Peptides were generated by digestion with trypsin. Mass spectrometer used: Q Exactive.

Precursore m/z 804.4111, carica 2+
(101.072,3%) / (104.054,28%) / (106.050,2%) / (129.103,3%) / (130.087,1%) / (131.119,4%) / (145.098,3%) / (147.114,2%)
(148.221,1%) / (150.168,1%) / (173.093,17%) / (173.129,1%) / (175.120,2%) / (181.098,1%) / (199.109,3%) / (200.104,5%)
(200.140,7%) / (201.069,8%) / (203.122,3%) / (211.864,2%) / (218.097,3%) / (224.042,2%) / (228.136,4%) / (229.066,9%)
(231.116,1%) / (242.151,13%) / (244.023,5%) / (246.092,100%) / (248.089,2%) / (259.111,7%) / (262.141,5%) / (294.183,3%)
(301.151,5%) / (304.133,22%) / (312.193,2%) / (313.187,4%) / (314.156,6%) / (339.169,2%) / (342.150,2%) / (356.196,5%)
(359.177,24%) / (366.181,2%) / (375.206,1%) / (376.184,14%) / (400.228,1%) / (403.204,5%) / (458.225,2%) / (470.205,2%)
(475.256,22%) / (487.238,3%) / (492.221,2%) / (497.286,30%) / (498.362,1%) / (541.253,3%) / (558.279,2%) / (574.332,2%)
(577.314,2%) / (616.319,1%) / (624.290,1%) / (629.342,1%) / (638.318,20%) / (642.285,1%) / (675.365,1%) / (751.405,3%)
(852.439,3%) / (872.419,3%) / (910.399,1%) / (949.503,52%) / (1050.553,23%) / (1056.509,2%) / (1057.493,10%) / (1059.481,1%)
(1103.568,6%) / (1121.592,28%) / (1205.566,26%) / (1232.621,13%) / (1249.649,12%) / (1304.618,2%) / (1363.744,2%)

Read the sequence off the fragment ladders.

Precursor m/z 804.4111, charge 2+, neutral mass 1606.808 Da.

y ladder, starting at 19.018 for water plus a proton, read from the C-terminus:
y1 147.114: +128.096 = K
y2 262.141: +115.027 = D
y3 376.184: +114.043 = N
y4 475.256: +99.072 = V
y5 638.318: +163.062 = Y
y6 751.405: +113.087 = L/I
y8 949.503: +198.098 = tentatively P + T, order unknown
y9 1050.553: +101.050 = T
y10 1121.592: +71.039 = A
y11 1249.649: +128.057 = Q
MH+ - last y ion: 358.17 = a gap (residues unknown)

The b ladder begins at 1.007 (a proton) and is read from the N-terminus:
b2 246.092: +245.085 = tentatively M + N, order unknown
b3 359.177: +113.085 = L/I
b4 487.238: +128.061 = Q
b5 558.279: +71.041 = A

That gives <245.085>LQAT<198.098>LYVNDK; these steps do not settle the rest. L stands for leucine or isoleucine, which have the same mass.

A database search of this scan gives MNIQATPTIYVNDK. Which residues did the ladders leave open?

MN weighs 245.083, for the gap of 245.085.
PT weighs 198.100, for the gap of 198.098.
Its calculated mass is 1606.802 Da, and the precursor gives 1606.808.

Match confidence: 99%
Peak assignments:
mz,ion
147.114,y1
262.141,y2
376.184,y3
475.256,y4
638.318,y5
751.405,y6
949.503,y8
1050.553,y9
1121.592,y10
1249.649,y11
246.092,b2
359.177,b3
487.238,b4
558.279,b5
129.103,y1-H2O
130.087,y1-NH3
458.225,y4-NH3
1103.568,y10-H2O
616.319,y11-H2O^2
229.066,b2-NH3
342.150,b3-NH3
470.205,b4-NH3
541.253,b5-NH3
218.097,a2
145.098,int(AT-CO)
173.093,int(AT)
181.098,int(TP-H2O)
199.109,int(TP)
200.104,int(QA)
200.140,int(NI-CO)
228.136,int(NI)
242.151,int(IQ)
294.183,int(PTI-H2O)
301.151,int(QAT)
312.193,int(PTI)
313.187,int(IQA)
356.196,int(NIQ)
101.072,immonium Q
104.054,immonium M